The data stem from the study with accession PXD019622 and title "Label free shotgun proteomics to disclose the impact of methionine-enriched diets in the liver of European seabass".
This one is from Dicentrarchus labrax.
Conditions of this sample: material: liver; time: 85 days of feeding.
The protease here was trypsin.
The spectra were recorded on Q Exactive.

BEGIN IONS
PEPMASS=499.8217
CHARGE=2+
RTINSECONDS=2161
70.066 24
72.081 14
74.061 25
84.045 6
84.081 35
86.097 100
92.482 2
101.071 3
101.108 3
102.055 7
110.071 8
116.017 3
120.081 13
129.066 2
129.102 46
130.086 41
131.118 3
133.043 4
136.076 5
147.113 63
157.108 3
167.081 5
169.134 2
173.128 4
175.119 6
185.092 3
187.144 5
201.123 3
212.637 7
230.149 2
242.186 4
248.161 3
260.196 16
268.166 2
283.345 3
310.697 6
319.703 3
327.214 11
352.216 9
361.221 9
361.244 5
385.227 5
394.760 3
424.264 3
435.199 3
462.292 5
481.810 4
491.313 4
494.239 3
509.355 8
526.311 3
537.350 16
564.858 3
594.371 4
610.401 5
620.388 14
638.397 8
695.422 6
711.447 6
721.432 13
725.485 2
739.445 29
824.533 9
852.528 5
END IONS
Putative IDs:
1. RGLPITTIK [very high]
Modified residues: none; Monoisotopic mass: 997.6284 Da; Matched intensity: 77%; Precursor neutral mass: 997.629 Da; Residues whose order the peaks leave open: R1-L3
Matched peaks: y1 +K = 147.113, y2 +I = 260.196, y3 +T = 361.244, y4 +T = 462.292, b3 +RGL = 327.214, b4 +P = 424.264, b4^2 = 212.637, b5 +I = 537.350, b6 +T = 638.397, b6^2 = 319.703, b7 +T = 739.445, b8 +I = 852.528, y1-H2O = 129.102, y1-NH3 = 130.086, y2-H2O = 242.186, b6-H2O = 620.388, b6-H2O^2 = 310.697, b7-H2O = 721.432, b7-H2O^2 = 361.221, a5 = 509.355, a6 = 610.401, a7 = 711.447, a8 = 824.533, precursor-NH3^2 = 491.313, internal-GLP = 268.166, immonium P = 70.066, immonium T = 74.061, immonium K-NH3 = 84.081, immonium L/I = 86.097, immonium K = 101.108